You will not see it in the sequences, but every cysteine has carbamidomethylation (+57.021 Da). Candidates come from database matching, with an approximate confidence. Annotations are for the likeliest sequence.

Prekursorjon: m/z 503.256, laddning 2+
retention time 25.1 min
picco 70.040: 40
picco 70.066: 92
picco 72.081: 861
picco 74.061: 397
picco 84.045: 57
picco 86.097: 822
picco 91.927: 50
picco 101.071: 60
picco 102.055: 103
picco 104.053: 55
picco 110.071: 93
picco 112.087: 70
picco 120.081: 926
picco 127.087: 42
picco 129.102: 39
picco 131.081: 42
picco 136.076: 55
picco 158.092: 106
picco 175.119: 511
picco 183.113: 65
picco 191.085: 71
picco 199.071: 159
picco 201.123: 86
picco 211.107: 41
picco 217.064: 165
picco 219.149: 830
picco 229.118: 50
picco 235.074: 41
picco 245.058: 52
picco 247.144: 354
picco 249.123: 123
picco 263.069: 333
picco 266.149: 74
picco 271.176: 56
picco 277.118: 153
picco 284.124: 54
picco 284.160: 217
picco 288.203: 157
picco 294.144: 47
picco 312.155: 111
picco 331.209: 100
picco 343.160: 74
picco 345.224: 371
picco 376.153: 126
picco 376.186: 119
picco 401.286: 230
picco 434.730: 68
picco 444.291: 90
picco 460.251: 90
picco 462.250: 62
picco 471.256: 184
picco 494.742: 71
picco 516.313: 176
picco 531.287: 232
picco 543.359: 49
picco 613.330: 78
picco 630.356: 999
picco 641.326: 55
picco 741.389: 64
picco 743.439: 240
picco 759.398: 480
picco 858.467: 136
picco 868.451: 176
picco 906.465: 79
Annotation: Imm-L/I (86.097); Imm-M (104.053); Imm-R-NH3 (112.087); y1-NH3 (158.092); y1 (175.119); b2-CH4SO (199.071); a2 (235.074); b2-H2O (245.058); b2 (263.069); y2-NH3 (271.176); y2 (288.203); b3-CH4SO (312.155); internal-DIN (343.160); b3 (376.153); y3 (401.286); precursor-CH4SO(2+) (471.256); precursor-NH3(2+) (494.742); y4 (516.313); y5-NH3 (613.330); y5 (630.356); y6 (743.439); y7 (858.467)
Possible sequences:
- M(ox)DINDLLR: 99%
Mods: oxidation on M1
Elemental formula: C41H72N12O15S
Theoretical neutral mass: 1004.4961 Da
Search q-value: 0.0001
Protein: Twitching motility protein (Cthe_1106, A3DEF9)
Location: 1-8
Order taken from the database: none
Probably mixed in: VFEVADLGR (2+), giving b2 (247.144); y3 (345.224); b3 (376.186); y4 (460.251); y5 (531.287); y7 (759.398); y8 (906.465)

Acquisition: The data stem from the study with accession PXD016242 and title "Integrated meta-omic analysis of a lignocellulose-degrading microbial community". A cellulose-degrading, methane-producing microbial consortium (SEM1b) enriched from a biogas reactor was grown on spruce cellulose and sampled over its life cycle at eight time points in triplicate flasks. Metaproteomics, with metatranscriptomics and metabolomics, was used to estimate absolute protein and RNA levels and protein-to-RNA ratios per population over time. Sample details: organism: SEM1b microbial consortium (Ruminiclostridium thermocellum, Coprothermobacter proteolyticus, Methanothermobacter thermautotrophicus and others); material: cells from culture; medium: spruce cellulose medium; time: 13 h. Enzymatic digestion was performed using trypsin. The measurements used Q Exactive as the mass spectrometer and HCD for fragmentation.